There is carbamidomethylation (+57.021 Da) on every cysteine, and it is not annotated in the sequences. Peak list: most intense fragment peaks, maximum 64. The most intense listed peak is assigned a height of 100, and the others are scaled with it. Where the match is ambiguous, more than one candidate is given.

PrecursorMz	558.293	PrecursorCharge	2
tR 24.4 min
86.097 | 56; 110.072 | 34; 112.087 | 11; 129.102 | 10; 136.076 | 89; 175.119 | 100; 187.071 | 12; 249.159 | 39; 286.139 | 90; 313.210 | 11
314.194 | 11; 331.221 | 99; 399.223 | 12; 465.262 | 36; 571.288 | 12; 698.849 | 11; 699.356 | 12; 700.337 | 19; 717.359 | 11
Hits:
#1 ADVIEAADRR	very high, 99%
Elemental formula: C45H78N16O17; Monoisotopic mass: 1114.5731 Da; Share of listed intensity explained: 73%; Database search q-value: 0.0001; From protein: Ornithine carbamoyltransferase (argF, A0ACD4B9J5); Protein positions: 188-197; Measured neutral mass: 1114.571 Da; Residues the ladder does not order: A1-D2, E5-D8
Fragment ions: y1 175.119; y2 331.221; y6 717.359; y8(2+) 465.262; b2 187.071; b3 286.139; b4 399.223; y2-18 313.210; y2-17 314.194; y5-17 571.288; y6-18 699.356; y6-17 700.337; immonium L/I 86.097; immonium R-17 112.087

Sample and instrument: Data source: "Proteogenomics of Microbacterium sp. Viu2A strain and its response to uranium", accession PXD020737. Material from Microbacterium sp. was analysed. Digestion: trypsin. The mass spectrometer was Q Exactive HF.